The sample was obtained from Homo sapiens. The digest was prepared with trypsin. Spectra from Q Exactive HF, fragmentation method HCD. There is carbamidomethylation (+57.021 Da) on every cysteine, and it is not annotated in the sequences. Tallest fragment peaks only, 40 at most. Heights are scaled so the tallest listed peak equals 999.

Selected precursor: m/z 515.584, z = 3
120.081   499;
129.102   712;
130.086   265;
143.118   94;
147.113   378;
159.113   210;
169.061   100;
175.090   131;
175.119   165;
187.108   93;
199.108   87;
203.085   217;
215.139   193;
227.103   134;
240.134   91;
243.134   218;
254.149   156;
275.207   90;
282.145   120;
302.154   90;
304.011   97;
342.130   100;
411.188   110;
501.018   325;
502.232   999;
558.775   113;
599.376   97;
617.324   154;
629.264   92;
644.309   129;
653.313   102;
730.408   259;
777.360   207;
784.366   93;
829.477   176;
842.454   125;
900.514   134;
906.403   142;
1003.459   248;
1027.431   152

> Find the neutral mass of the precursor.
1543.730 Da. Working: subtract the proton mass 1.00728 from the m/z, then multiply by 3.

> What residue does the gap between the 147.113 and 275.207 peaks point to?
The match is lysine (K): gap 128.094, residue mass 128.095.

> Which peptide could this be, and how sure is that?
EGLELPEDEEEKK
Estimated confidence: 0.99
Other possibilities: none close

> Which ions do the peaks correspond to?
m/z 502.232: y8²⁺
m/z 129.102: y1-H2O
m/z 147.113: y1
m/z 130.086: y1-NH3
m/z 1003.459: y8
m/z 777.360: y6
m/z 906.403: y7
m/z 282.145: b3-H2O
m/z 558.775: y9²⁺
m/z 411.188: b4-H2O
m/z 169.061: b2-H2O
m/z 342.130: internal-PED
m/z 275.207: y2
Probable second peptide in the scan: MAVLNEQVK [z=2] - b2 203.085, b3 302.154, y5 617.324, y6 730.408, y7 829.477, y8 900.514